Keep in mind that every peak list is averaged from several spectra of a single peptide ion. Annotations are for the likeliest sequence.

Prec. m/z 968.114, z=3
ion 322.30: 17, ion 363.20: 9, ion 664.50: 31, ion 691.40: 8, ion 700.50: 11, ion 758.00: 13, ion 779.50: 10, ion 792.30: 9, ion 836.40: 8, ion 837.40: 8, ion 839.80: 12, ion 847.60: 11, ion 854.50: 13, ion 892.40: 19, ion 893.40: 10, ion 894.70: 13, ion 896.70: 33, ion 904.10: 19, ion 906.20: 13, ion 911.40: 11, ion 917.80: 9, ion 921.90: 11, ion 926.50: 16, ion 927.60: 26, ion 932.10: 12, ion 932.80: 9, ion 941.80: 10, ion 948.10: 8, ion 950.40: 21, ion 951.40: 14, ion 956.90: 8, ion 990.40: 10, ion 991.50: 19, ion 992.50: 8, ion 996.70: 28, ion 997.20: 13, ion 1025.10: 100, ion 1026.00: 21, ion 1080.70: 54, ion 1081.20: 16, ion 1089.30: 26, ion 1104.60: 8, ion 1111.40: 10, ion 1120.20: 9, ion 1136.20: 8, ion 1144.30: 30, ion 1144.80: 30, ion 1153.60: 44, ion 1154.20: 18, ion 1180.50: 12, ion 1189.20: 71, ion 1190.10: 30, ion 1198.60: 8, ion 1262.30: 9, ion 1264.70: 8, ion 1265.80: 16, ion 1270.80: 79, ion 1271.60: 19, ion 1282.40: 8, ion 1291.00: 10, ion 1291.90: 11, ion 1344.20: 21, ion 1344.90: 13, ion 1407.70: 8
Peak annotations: 322.30 y2, 664.50 y6, 779.50 y7, 892.40 y8, 991.50 y9, 1104.60 y10, 700.50 y13++, 758.00 y14++, 839.80 y15++, 904.10 y16++, 996.70 y18++, 1025.10 y19++, 1089.30 y20++, 1153.60 y21++, 1189.20 y22++, 1270.80 y23++, 847.60 y23+++, 1344.20 y24++, 896.70 y24+++, 363.20 b3, 854.50 b7, 911.40 b8, 956.90 b17++, 1120.20 b20++, 1291.00 b24++, 691.40 y13-H2O++, 1144.80 y21-H2O++, 836.40 b7-H2O, 837.40 b7-NH3, 950.40 b9-H2O, 951.40 b9-H2O M+1, 992.50 y9 M+1
ID: TNFYAEQGGQEYDTGHIVIDGVADFR 99%
Modifications: none; Calculated monoisotopic mass: 2901.3206 Da; Intensity explained: 61%; Bond coverage: 17 of 25; Protein's organism: Schizosaccharomyces pombe; Residues the ladder does not order: T1-N2, G9-Q10, T14-H16, G21-D24, F25-R26

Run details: organism=Schizosaccharomyces pombe. Note that fragmentation was by CID. Fragments were measured at unit resolution, so match them within 0.5 m/z.